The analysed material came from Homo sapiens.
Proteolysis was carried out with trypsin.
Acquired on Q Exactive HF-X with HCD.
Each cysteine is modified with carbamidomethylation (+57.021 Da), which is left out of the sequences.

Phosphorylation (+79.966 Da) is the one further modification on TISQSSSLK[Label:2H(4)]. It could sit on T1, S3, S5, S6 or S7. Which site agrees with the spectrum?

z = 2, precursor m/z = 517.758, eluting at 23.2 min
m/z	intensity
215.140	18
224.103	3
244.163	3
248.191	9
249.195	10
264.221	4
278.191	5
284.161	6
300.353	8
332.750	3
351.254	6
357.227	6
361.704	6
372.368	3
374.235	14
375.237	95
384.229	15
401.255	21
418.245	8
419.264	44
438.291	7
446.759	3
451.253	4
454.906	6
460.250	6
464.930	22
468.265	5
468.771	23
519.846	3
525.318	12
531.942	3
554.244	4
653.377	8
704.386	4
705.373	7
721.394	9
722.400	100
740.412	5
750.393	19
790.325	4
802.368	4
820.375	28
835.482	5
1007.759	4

The position is S3, as in TIS[Phospho]QSSSLK[Label:2H(4)]. S3 fits b2 at 215.140 and y7 at 820.375; the alternative, T1, fails to. Putting the modification on S3 matches y5 at 525.318 and y6 at 653.377; putting it on S5 does not. S3 accounts for y5 at 525.318 and y6 at 653.377, which S6 cannot do.

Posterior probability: 99%
Interpreted peaks:
215.140	b2
264.221	y2
284.161	b3-H3PO4
351.254	y3
361.704	y7-H3PO4^2
418.245	y8-H3PO4^2
468.771	p-H3PO4^2
525.318	y5
653.377	y6
722.400	y7-H3PO4
802.368	y7-H2O
820.375	y7
835.482	y8-H3PO4